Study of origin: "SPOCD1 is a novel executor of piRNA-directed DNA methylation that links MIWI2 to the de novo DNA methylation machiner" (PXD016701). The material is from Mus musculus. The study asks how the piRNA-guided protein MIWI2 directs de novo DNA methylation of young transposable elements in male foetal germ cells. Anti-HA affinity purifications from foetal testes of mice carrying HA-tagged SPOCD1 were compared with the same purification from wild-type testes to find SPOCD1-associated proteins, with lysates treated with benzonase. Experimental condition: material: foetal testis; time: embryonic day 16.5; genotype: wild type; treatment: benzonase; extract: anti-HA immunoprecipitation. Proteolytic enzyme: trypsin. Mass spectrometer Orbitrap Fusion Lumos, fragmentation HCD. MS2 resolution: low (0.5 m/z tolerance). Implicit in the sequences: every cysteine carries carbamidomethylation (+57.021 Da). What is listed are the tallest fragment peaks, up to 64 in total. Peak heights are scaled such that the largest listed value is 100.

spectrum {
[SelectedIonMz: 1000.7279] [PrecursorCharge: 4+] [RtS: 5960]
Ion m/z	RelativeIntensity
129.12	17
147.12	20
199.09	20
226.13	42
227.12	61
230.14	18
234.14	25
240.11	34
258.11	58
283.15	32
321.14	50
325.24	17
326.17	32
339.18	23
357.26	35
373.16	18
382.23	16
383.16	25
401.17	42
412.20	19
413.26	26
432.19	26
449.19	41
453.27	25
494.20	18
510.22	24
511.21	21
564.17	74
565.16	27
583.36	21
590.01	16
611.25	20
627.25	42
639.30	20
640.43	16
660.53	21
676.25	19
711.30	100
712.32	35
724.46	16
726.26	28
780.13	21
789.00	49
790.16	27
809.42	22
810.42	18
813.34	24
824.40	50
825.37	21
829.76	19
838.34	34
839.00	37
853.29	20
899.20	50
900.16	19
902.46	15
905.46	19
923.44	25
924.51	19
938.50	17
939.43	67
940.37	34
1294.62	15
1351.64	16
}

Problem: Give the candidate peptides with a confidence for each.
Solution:
* EQVPARELLEEGPQVQPSSEPEVSSTQEDLFDQSSK, probability 99%

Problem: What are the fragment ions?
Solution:
ion	m/z
y1	147.12
y2	234.14
y3	321.14
y4	449.19
y5	564.17
y6	711.30
y7	824.40
y8	939.43
b2	258.11
b3	357.26
b8	923.44
b10++	583.36
b11	1294.62
b12	1351.64
b12++	676.25
b14++	789.00
b15++	838.34
b16++	902.46
y1-H2O	129.12
y4-NH3	432.19
b2-H2O	240.11
b3-H2O	339.18
b8-H2O	905.46
a2	230.14
y5 13C	565.16
y6 13C	712.32
y7 13C	825.37
y8 13C	940.37

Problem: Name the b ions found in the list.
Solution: b2, b3, b8, b10, b11, b12, b14, b15 and b16.

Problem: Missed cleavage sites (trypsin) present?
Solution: The chain stayed uncut after R6, which makes 1.

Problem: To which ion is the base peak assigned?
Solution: mz=711.30; ion=y6; description=the last 6 residues (FDQSSK), charge 1+

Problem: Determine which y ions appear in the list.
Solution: y1, y2, y3, y4, y5, y6, y7 and y8.